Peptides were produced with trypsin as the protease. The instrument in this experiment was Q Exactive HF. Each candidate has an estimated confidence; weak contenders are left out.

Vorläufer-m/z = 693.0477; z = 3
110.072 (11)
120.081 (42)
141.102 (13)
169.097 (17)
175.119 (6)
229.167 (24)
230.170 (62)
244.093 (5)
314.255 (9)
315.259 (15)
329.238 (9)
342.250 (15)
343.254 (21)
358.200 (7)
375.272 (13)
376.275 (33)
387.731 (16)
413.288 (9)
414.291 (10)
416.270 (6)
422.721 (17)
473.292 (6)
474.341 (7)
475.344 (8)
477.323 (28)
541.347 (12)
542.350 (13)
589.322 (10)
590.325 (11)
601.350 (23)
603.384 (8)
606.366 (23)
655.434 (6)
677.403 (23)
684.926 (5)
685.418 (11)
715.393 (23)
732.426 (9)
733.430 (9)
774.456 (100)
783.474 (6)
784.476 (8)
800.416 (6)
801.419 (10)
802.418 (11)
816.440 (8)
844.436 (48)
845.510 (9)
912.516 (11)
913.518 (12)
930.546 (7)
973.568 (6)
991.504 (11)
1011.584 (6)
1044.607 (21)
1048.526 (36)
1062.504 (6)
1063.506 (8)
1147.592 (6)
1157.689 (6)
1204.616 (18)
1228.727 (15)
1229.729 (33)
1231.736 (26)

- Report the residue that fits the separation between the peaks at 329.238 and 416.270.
  The gap amounts to 87.032; the matching residue is serine (S) at residue mass 87.032.

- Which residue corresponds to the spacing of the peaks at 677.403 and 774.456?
  The two peaks differ by 97.053; this matches proline (P), residue mass 97.053.

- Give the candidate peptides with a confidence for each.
  [TMT6plex]-VSGQNEFGVGVPAETK[TMT6plex], very high

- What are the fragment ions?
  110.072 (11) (?)
120.081 (42) (imm(F))
141.102 (13) (int(PA-CO))
169.097 (17) (int(PA))
175.119 (6) (?)
229.167 (24) (?)
230.170 (62) (tag ion)
244.093 (5) (int(NE))
314.255 (9) (?)
315.259 (15) (?)
329.238 (9) (b1)
342.250 (15) (?)
343.254 (21) (?)
358.200 (7) (?)
375.272 (13) (?)
376.275 (33) (y1)
387.731 (16) (y5(2+))
413.288 (9) (?)
414.291 (10) (?)
416.270 (6) (b2)
422.721 (17) (?)
473.292 (6) (b3)
474.341 (7) (?)
475.344 (8) (?)
477.323 (28) (y2)
541.347 (12) (?)
542.350 (13) (?)
589.322 (10) (?)
590.325 (11) (?)
601.350 (23) (b4)
603.384 (8) (?)
606.366 (23) (y3)
655.434 (6) (?)
677.403 (23) (y4)
684.926 (5) (?)
685.418 (11) (?)
715.393 (23) (b5)
732.426 (9) (?)
733.430 (9) (?)
774.456 (100) (y5)
783.474 (6) (?)
784.476 (8) (?)
800.416 (6) (?)
801.419 (10) (?)
802.418 (11) (?)
816.440 (8) (a6)
844.436 (48) (b6)
845.510 (9) (?)
912.516 (11) (?)
913.518 (12) (y7-NH3)
930.546 (7) (y7)
973.568 (6) (?)
991.504 (11) (b7)
1011.584 (6) (?)
1044.607 (21) (?)
1048.526 (36) (b8)
1062.504 (6) (?)
1063.506 (8) (?)
1147.592 (6) (b9)
1157.689 (6) (?)
1204.616 (18) (b10)
1228.727 (15) (?)
1229.729 (33) (?)
1231.736 (26) (?)

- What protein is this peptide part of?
  Titin (TTN, A0A5F5PKC5), residues 27241 to 27256.

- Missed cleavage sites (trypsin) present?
  None present.